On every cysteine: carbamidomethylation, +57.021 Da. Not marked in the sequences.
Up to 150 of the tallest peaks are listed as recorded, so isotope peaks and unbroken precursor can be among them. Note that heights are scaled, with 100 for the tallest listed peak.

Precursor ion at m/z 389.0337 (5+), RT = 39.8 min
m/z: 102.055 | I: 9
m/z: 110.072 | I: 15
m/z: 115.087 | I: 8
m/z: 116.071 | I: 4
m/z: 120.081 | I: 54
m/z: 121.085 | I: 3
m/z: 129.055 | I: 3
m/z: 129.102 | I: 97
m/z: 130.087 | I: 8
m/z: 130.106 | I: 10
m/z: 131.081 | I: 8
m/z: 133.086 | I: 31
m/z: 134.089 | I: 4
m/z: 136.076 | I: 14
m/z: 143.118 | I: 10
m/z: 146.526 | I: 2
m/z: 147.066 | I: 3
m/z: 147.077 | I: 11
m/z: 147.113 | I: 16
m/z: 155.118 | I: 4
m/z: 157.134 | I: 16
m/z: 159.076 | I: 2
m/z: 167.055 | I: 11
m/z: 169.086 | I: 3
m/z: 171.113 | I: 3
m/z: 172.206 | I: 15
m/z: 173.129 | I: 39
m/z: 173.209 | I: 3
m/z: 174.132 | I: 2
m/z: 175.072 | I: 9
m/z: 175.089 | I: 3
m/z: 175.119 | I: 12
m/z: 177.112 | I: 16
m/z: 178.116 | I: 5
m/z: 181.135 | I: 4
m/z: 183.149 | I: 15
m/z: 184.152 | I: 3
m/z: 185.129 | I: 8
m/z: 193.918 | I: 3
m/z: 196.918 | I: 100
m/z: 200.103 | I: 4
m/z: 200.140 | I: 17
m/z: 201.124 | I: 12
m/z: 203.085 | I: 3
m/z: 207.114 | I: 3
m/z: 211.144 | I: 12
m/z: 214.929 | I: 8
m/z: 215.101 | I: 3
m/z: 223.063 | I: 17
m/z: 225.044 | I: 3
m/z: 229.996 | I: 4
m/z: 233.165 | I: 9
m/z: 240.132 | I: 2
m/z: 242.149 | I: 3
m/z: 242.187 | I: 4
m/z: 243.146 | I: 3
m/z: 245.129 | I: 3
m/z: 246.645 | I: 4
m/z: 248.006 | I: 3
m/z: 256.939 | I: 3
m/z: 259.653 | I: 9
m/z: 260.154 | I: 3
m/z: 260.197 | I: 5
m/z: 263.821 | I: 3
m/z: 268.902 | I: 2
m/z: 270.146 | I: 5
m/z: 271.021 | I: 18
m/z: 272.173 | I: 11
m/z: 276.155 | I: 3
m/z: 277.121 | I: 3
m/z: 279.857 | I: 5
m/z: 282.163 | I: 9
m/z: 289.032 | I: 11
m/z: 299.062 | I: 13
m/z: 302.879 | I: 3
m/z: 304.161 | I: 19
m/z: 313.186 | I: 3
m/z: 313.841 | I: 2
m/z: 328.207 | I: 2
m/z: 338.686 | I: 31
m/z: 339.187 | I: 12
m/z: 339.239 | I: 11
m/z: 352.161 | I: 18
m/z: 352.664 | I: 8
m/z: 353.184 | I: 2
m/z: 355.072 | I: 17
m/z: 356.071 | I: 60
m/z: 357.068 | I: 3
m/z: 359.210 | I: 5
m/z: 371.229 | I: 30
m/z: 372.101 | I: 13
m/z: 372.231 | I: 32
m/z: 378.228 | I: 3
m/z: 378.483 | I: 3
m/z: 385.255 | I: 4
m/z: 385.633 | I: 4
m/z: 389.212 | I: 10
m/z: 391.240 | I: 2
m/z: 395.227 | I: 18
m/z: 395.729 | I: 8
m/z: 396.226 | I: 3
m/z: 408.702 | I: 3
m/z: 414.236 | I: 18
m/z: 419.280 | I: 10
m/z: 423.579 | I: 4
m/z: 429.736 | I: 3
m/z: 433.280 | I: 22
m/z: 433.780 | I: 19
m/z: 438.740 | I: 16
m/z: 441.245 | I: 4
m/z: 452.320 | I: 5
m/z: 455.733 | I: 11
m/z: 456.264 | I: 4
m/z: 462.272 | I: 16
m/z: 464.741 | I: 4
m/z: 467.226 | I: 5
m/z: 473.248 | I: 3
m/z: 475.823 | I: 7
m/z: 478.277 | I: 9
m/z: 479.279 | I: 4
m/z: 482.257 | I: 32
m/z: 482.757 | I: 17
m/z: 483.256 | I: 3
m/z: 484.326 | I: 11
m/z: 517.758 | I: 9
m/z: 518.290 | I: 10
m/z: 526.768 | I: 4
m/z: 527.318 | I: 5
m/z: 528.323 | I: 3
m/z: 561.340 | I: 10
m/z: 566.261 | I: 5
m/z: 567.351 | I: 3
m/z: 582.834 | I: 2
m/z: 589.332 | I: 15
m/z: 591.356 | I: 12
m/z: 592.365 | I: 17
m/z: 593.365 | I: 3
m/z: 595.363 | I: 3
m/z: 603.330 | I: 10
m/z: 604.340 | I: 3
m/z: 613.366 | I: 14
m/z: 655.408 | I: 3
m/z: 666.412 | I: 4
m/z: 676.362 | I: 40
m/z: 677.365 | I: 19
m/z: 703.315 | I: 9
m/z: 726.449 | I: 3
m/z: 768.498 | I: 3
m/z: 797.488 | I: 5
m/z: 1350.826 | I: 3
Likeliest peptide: AKVDLKPLLSSLSANKEK
Chance of being right: 99%
Lower-ranked matches: none
Chemical formula: C86H153N23O27 | Theoretical neutral mass: 1940.1306 Da | Mass error: +0.8 ppm | Bond coverage: 13 of 17 | Protein: Eukaryotic translation initiation factor 4E transporter (EIF4ENIF1, Q9NRA8) | Protein positions: 405-422 | Species: Homo sapiens | Observed mass: 1940.132 Da | Order not shown by the fragments: A1-K2, V3-D4, P7-L8, N15-K16
Marked peaks: 102.055 imm E, 129.102 y1-H2O, 130.087 y1-NH3, 130.106 y1-H2O M+1, 147.113 y1, 200.140 b2, 259.653 y4++, 260.154 y4++ M+1, 263.821 y7+++, 276.155 y2, 328.207 b6++, 338.686 y6++, 339.187 y6++ M+1, 385.633 precursor-NH3^5, 395.227 y7++, 395.729 y7++ M+1, 414.236 b4, 429.736 y8-H2O++, 433.280 b8++, 433.780 b8++ M+1, 438.740 y8++, 473.248 y9-H2O++, 482.257 y9++, 482.757 y9++ M+1, 483.256 y9++ M+2, 518.290 y4, 527.318 b5, 528.323 b5 M+1, 589.332 y5, 655.408 b6, 676.362 y6, 677.365 y6 M+1

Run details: Taxonomy: Homo sapiens. Recorded for this sample: strain: HEK293T; medium: DMEM with 10% fetal calf serum and 2 mM glutamine; method: Q Exactive, HCD, label-free. The protease used was trypsin. Note that fragmentation was by HCD.